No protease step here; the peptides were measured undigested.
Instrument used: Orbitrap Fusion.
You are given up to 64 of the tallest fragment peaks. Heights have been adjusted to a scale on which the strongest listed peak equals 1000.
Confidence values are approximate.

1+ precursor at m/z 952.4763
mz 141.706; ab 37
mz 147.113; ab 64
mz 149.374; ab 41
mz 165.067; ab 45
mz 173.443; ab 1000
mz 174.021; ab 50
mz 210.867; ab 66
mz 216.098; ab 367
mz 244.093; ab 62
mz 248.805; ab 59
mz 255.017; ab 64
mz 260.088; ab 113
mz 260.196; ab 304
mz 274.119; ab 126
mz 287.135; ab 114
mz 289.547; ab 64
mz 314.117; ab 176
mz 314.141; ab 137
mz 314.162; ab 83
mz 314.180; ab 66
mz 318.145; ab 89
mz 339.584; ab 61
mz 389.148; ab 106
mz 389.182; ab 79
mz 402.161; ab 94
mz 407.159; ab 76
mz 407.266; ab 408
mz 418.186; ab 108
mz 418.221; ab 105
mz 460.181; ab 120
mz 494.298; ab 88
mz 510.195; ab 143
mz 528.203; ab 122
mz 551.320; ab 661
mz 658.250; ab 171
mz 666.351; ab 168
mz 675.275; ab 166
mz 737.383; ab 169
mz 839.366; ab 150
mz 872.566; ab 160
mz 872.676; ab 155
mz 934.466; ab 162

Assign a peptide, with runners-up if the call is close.
SQADGSFLK
Probability correct: 0.99
Lower-ranked matches: none in contention

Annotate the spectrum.
147.113 is y1, 260.196 is y2, 407.266 is y3, 494.298 is y4, 551.320 is y5, 666.351 is y6, 737.383 is y7, 216.098 is b2, 287.135 is b3, 402.161 is b4, 528.203 is b6-H2O, 675.275 is b7-H2O, 934.466 is p-H2O, 244.093 is int. ADG, 260.088 is int. DGS, 407.159 is int. DGSF

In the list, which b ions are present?
b2, b3 and b4.

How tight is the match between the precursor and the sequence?
Computed m/z 952.4734, giving +3.0 ppm error.

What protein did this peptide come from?
Utrophin (UTRN, P46939), residues 2047 to 2055.

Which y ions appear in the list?
y1, y2, y3, y4, y5, y6 and y7.